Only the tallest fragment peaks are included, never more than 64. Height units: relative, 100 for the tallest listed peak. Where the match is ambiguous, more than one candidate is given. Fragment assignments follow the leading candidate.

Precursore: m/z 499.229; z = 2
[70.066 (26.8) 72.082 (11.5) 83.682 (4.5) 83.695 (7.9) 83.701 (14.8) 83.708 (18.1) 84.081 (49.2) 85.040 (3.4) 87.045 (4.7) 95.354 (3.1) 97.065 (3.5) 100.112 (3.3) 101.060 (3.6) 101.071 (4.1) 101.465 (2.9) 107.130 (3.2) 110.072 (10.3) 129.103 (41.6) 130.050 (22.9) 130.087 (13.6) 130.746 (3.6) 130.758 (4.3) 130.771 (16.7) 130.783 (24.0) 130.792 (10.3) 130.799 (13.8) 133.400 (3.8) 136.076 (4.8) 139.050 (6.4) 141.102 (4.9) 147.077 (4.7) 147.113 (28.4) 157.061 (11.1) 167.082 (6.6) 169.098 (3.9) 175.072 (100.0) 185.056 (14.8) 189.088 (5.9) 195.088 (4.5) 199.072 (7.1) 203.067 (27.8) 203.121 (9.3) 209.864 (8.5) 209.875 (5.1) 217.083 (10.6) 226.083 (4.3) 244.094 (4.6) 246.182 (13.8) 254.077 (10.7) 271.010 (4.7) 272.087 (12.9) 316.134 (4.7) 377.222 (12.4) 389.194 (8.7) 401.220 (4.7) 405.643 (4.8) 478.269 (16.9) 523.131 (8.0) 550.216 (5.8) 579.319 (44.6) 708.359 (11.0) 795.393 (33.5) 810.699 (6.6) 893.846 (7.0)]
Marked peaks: y1 +K = 147.11, y2 +V = 246.18, y3 +M = 377.22, y4 +T = 478.27, y5 +T = 579.32, y6 +E = 708.36, y7 +S = 795.39, b2 +DS = 203.07, y1-H2O = 129.10, y1-NH3 = 130.09, y7-H2O(2+) = 389.19, b2-H2O = 185.06, b3-H2O = 272.09, a2 = 175.07, internal-SE-CO = 189.09, internal-SE-H2O = 199.07, internal-SE = 217.08, imm V = 72.08, imm K-NH3 = 84.08
Best candidate: DSSETTMVK, probability 99%
Modified residues: none
Formula: C39H68N10O18S
Theoretical neutral mass: 996.4434 Da
Matched intensity: 57%
Backbone bonds with an ion: 7 of 8
Protein's organism: Homo sapiens

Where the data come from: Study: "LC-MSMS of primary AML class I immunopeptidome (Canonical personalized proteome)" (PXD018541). The sample derives from Homo sapiens. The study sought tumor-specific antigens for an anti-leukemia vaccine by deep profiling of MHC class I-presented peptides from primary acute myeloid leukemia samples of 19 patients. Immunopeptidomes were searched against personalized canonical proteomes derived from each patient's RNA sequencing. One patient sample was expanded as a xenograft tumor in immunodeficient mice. Experimental condition: material: leukemic blasts; clinical group: acute myeloid leukemia; extract: MHC class I peptides. Peptides analyzed as is, no protease digest. Data were collected on Q Exactive HF.